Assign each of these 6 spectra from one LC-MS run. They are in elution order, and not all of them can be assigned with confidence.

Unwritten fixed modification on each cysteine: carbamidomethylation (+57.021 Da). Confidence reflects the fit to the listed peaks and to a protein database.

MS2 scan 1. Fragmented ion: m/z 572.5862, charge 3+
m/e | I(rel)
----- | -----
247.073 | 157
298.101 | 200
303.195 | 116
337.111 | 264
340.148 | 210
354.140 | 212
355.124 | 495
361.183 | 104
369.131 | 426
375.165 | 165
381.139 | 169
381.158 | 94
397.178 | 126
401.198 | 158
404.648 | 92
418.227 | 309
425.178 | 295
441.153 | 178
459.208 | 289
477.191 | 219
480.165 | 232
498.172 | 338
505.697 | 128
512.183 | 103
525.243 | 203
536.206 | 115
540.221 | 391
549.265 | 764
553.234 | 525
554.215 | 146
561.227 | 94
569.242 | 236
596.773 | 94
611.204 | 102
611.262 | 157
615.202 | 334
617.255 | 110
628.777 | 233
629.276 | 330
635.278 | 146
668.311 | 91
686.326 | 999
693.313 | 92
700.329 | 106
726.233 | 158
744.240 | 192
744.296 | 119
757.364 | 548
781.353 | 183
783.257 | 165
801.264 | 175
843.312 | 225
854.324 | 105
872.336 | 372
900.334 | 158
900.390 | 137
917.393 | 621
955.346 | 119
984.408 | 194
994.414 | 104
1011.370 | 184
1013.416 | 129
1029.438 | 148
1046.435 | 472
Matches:
1. QGEGAQVECAHMDGVK [good]
Peak annotations:
mz,ion
686.33,y6
549.27,y5
917.39,y8
757.36,y7
553.23,b6-H2O
355.12,b4-NH3
1046.44,y9
369.13,int CAH
498.17,int ECAH
629.28,y11-NH3++ 13C
418.23,y4
425.18,b5-H2O
628.78,y11-NH3++
354.14,b4-H2O
298.10,b3-NH3
781.35,b8-H2O
441.15,int HMDG
401.20,y4-NH3
247.07,int MD
554.22,b6-NH3
668.31,y6-H2O

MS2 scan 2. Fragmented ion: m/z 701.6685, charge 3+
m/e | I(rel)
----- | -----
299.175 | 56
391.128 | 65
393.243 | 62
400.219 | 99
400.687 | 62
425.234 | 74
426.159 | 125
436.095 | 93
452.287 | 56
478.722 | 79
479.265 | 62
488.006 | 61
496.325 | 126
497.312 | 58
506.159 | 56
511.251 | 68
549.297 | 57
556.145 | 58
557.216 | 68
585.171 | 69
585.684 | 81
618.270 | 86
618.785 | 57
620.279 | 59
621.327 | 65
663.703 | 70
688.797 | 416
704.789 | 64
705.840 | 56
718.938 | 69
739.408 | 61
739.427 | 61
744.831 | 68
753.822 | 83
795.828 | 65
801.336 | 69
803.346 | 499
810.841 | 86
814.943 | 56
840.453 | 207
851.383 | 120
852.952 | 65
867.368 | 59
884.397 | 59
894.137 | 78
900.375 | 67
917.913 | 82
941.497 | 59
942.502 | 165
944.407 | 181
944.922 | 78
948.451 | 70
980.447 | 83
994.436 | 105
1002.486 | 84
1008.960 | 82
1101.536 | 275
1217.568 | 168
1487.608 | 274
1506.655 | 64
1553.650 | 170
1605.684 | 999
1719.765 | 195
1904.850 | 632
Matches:
1. VVANLTECDCTTNEHLVK [firm]
Peak annotations:
mz,ion
1904.85,y16
688.80,y11++
1101.54,y9
1487.61,y12-H2O
840.45,y7
1719.77,y14
944.41,y16-NH3++
496.33,y4
851.38,y14-H2O++
400.22,int ANLT
436.10,int CDC
391.13,int TEC
739.41,y6
941.50,y8
497.31,b5

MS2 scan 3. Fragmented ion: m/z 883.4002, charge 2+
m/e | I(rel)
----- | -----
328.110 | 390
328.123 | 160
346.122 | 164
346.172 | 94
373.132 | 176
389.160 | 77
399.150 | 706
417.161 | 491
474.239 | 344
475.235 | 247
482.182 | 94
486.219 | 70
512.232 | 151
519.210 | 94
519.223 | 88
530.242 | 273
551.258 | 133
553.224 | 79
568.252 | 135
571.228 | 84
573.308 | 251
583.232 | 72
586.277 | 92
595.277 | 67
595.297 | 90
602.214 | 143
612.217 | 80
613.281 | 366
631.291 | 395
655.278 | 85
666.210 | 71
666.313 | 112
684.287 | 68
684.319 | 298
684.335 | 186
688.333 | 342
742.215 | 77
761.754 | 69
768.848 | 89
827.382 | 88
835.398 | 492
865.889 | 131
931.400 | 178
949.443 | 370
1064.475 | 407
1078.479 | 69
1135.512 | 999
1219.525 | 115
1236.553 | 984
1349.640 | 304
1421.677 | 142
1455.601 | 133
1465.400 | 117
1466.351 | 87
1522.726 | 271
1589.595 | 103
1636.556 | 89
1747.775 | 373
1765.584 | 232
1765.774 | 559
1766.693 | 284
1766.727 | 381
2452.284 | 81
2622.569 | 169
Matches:
1. DETALTADNFDVQNGR [firm]
Peak annotations:
mz,ion
1135.51,y10
1236.55,y11
399.15,b4-H2O
835.40,y7
417.16,b4
1064.48,y9
631.29,b6
328.11,b3-H2O
949.44,y8
613.28,b6-H2O
474.24,y4
688.33,y6
1349.64,y12
684.32,b7-H2O
530.24,b5
573.31,y5
475.24,y8++
931.40,b9
346.12,b3
512.23,b5-H2O
568.25,y10++
1219.53,y11-NH3
666.31,y12-H2O++
1078.48,b10

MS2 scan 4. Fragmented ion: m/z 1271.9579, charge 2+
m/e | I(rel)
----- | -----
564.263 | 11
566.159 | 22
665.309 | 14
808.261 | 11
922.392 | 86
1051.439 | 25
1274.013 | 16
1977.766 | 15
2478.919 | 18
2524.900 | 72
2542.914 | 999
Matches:
1. ECM(+15.99)EPYMDLCM(+15.99)EPCTQDSSK [fair]
2. ECM(+15.99)EPYM(+15.99)DLCMEPCTQDSSK [speculative]
The doubt is over which residue is modified.
Peak annotations under the best match:
mz,ion
2542.91,prec
922.39,y8
1051.44,y9
566.16,b4
1977.77,y16
665.31,y6
808.26,b6-H2O
564.26,y5

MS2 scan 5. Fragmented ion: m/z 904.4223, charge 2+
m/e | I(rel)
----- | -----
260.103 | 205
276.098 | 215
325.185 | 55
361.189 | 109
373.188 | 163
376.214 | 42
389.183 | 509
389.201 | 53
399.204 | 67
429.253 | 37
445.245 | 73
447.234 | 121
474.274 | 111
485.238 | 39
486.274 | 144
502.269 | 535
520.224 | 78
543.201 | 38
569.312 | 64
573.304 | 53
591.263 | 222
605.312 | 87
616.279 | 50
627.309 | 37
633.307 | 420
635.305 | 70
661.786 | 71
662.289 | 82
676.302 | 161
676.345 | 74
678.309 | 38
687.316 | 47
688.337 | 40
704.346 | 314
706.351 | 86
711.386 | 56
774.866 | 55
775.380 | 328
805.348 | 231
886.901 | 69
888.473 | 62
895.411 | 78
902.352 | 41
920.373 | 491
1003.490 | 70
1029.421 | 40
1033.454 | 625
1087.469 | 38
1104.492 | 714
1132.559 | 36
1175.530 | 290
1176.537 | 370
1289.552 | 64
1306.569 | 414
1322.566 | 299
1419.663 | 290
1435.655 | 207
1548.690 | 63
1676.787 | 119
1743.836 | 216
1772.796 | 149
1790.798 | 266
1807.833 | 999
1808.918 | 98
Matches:
1. MQIIM(+15.99)AALDENDNWK [fair]
2. M(+15.99)QIIMAALDENDNWK [speculative]
The doubt is over which residue is modified.
Peak annotations under the best match:
mz,ion
1807.83,prec
1104.49,y9
1033.45,y8
502.27,int QIIM(+15.99)
920.37,y7
633.31,b5
1176.54,y10 13C
775.38,b7
704.35,b6
1322.57,y11
1175.53,y10
805.35,y6
1435.66,y12
260.10,b2
373.19,b3
676.30,y5
486.27,b4
447.23,y3
1676.79,y14
605.31,a5
662.29,y11++ 13C
895.41,prec-H2O++
676.35,a6
445.25,int IIM(+15.99)A
661.79,y11++
1003.49,b9
569.31,b5-CH4SO
888.47,b8
711.39,b7-CH4SO
774.87,y13++
616.28,b5-NH3
687.32,b6-NH3
902.35,y7-H2O
1087.47,y9-NH3

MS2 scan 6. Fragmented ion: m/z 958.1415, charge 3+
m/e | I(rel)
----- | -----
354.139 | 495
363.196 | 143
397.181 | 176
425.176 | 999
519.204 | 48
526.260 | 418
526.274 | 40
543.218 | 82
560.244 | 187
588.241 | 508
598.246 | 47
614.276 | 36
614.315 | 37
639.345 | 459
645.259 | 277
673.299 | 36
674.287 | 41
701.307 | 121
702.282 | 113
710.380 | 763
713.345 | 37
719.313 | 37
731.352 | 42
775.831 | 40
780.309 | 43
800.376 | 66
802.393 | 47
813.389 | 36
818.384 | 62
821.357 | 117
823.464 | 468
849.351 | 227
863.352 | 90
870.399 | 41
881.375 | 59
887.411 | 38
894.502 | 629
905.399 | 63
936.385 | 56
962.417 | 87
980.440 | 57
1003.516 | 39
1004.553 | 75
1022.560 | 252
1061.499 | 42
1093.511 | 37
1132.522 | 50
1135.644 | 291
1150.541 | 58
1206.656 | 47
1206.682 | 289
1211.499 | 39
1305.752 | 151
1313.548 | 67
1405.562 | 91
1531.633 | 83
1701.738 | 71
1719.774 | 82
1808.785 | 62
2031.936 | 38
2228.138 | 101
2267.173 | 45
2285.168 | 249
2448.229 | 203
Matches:
1. (-17.03)-QQNAYGGFSSTQDTVVALQALALYSTR [firm]
Peak annotations:
mz,ion
425.18,b4
710.38,y6
894.50,y8
588.24,b5
354.14,b3
823.46,y7
639.35,y5
526.26,y4
1135.64,y10
1206.68,y11
645.26,b6
1022.56,y9
2285.17,y22
849.35,b8
2448.23,y23
560.24,a5
397.18,a4
1305.75,y12
363.20,y3
821.36,a8
702.28,b7
2228.14,y21
1004.55,y9-H2O
936.39,b9
2267.17,y22-H2O
674.29,a7
2031.94,b20-H2O

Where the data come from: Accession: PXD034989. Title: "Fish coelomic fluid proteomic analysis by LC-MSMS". The peptides result from digestion with trypsin. Instrument: timsTOF Pro.